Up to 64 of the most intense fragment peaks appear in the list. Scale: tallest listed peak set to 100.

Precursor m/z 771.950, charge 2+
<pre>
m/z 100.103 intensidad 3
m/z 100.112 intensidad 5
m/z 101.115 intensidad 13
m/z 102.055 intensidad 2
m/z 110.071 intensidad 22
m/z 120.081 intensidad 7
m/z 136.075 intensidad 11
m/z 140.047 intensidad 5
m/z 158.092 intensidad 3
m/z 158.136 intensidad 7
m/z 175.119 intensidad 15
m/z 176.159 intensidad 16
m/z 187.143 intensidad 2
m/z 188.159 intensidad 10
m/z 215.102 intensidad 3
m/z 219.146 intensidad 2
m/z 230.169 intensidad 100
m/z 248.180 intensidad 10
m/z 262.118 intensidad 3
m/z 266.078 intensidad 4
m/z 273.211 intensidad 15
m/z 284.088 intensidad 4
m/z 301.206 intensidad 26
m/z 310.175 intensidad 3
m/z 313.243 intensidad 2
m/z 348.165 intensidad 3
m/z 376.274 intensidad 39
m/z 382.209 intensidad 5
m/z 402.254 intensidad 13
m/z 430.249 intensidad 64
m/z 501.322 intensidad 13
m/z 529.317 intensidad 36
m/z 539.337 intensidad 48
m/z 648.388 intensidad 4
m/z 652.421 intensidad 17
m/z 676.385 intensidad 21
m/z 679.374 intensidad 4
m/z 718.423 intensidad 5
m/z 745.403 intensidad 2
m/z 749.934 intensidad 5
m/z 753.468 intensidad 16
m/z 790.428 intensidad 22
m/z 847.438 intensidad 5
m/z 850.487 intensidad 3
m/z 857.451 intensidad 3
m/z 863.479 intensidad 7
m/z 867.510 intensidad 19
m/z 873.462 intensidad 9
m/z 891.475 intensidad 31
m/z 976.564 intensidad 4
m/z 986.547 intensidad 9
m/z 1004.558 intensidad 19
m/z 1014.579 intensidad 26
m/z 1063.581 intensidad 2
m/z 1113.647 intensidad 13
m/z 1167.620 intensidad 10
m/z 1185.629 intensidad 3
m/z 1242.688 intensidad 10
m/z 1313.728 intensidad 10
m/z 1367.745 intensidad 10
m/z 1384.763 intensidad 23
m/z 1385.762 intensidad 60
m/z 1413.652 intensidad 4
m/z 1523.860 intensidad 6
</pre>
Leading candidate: [TMT6plex]-AEVFNTIYK[TMT6plex], 99%
Modified residues: a TMT 6/10/11-plex tag on the N-terminus and a TMT 6/10/11-plex tag on K9
Molecular formula: C67[13C]8H117N13[15N]2O19
Monoisotopic mass: 1541.8859 Da
Explained intensity: 69%
Bond coverage: 8 of 8
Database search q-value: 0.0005
Protein: Centromere/kinetochore protein zw10 homolog (NEMVEDRAFT_v1g247122, A7SSG2)
Location: 47-55
Protein's organism: Nematostella vectensis
Ions assigned:
<pre>
m/z 100.103 intensidad 3 none
m/z 100.112 intensidad 5 none
m/z 101.115 intensidad 13 none
m/z 102.055 intensidad 2 Imm-E
m/z 110.071 intensidad 22 none
m/z 120.081 intensidad 7 Imm-F
m/z 136.075 intensidad 11 Imm-Y
m/z 140.047 intensidad 5 none
m/z 158.092 intensidad 3 none
m/z 158.136 intensidad 7 none
m/z 175.119 intensidad 15 none
m/z 176.159 intensidad 16 none
m/z 187.143 intensidad 2 none
m/z 188.159 intensidad 10 none
m/z 215.102 intensidad 3 none
m/z 219.146 intensidad 2 none
m/z 230.169 intensidad 100 cleaved tag
m/z 248.180 intensidad 10 none
m/z 262.118 intensidad 3 internal FN
m/z 266.078 intensidad 4 none
m/z 273.211 intensidad 15 a1
m/z 284.088 intensidad 4 none
m/z 301.206 intensidad 26 b1
m/z 310.175 intensidad 3 none
m/z 313.243 intensidad 2 none
m/z 348.165 intensidad 3 none
m/z 376.274 intensidad 39 y1
m/z 382.209 intensidad 5 none
m/z 402.254 intensidad 13 a2
m/z 430.249 intensidad 64 b2
m/z 501.322 intensidad 13 a3
m/z 529.317 intensidad 36 b3
m/z 539.337 intensidad 48 y2
m/z 648.388 intensidad 4 a4
m/z 652.421 intensidad 17 y3
m/z 676.385 intensidad 21 b4
m/z 679.374 intensidad 4 none
m/z 718.423 intensidad 5 none
m/z 745.403 intensidad 2 none
m/z 749.934 intensidad 5 none
m/z 753.468 intensidad 16 y4
m/z 790.428 intensidad 22 b5
m/z 847.438 intensidad 5 none
m/z 850.487 intensidad 3 y5-17
m/z 857.451 intensidad 3 none
m/z 863.479 intensidad 7 a6
m/z 867.510 intensidad 19 y5
m/z 873.462 intensidad 9 b6-18
m/z 891.475 intensidad 31 b6
m/z 976.564 intensidad 4 a7
m/z 986.547 intensidad 9 b7-18
m/z 1004.558 intensidad 19 b7
m/z 1014.579 intensidad 26 y6
m/z 1063.581 intensidad 2 none
m/z 1113.647 intensidad 13 y7
m/z 1167.620 intensidad 10 b8
m/z 1185.629 intensidad 3 none
m/z 1242.688 intensidad 10 y8
m/z 1313.728 intensidad 10 none
m/z 1367.745 intensidad 10 none
m/z 1384.763 intensidad 23 none
m/z 1385.762 intensidad 60 none
m/z 1413.652 intensidad 4 none
m/z 1523.860 intensidad 6 none
</pre>

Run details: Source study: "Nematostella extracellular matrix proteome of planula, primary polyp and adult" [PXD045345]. In terms of species, the sample is from Nematostella vectensis. Experimental condition: material: decellularized mesoglea (extracellular matrix). Digestion protease: trypsin. Spectrometer: Q Exactive.